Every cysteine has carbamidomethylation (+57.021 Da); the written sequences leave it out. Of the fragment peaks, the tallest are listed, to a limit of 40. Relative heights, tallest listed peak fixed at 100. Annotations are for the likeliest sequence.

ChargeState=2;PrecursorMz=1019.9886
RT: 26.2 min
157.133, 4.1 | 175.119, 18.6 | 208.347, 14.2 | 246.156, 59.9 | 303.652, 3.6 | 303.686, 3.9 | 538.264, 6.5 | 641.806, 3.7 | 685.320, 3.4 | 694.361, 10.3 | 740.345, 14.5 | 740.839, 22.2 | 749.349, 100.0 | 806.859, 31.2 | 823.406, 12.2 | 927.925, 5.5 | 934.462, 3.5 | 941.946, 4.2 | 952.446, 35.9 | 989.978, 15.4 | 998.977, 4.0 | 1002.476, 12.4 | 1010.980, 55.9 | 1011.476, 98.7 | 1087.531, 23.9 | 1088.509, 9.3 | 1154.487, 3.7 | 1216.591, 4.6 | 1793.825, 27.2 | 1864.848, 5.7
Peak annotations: 175.119 is y1, 246.156 is y2, 538.264 is y4, 694.361 is y5, 823.406 is y6, 952.446 is y7, 927.925 is y15(2+), 1087.531 is b10, 1216.591 is b11, 1793.825 is b15, 1864.848 is b16, 157.133 is a2, 1010.980 is p-H2O(2+), 1011.476 is p-NH3(2+)
Best match: AIVEDQSKSEEERYEAR
Chance of being right: 0.90
Share of listed intensity explained: 60%
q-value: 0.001
Protein: Small ribosomal subunit protein uS14 (rpsN, A0A095FZ75)
Precursor neutral mass: 2037.963 Da

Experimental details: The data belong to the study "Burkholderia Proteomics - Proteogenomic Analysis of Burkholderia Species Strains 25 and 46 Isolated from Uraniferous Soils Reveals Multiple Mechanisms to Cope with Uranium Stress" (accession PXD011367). Taxon: Burkholderia sp. H5.7(2011). The sample: strain: SRS-46; genome: SAMN08567954; material: cells; treatment: uranyl nitrate; dose: 1000 µM uranium; time: 1 day; medium: 4 M medium with 0.04% yeast extract. Digestion of the proteins employed trypsin. The mass spectrometer was Q Exactive.